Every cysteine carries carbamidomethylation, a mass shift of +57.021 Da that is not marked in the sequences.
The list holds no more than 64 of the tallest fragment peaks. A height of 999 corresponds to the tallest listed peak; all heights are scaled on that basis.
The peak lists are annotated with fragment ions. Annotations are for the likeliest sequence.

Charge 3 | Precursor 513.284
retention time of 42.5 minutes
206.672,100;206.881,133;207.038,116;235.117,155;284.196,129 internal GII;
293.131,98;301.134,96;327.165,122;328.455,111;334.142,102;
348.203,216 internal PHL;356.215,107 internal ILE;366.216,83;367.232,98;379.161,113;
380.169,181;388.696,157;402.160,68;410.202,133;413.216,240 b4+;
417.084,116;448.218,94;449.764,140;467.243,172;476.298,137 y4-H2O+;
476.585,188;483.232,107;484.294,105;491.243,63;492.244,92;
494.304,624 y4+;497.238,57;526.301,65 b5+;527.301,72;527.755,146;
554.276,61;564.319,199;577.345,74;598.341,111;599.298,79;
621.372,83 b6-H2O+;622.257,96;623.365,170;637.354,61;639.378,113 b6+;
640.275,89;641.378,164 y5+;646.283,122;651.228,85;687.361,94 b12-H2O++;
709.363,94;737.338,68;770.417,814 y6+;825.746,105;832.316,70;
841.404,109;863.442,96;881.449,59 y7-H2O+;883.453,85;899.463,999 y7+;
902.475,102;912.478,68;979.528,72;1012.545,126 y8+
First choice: NQGIILEEFPHLK
P(correct): 99%
Also possible: none
Modified residues: none
Theoretical neutral mass: 1536.8300 Da
Matched intensity: 43%
Organism: Caulobacter vibrioides
Residues the ladder does not order: N1-I4, P10-K13

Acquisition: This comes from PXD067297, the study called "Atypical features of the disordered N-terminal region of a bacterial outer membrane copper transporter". This one is from Caulobacter vibrioides NA1000. Sample details: strain: NA1000; medium: PYE. Proteolytic enzyme: trypsin. Spectra were acquired on timsTOF Pro.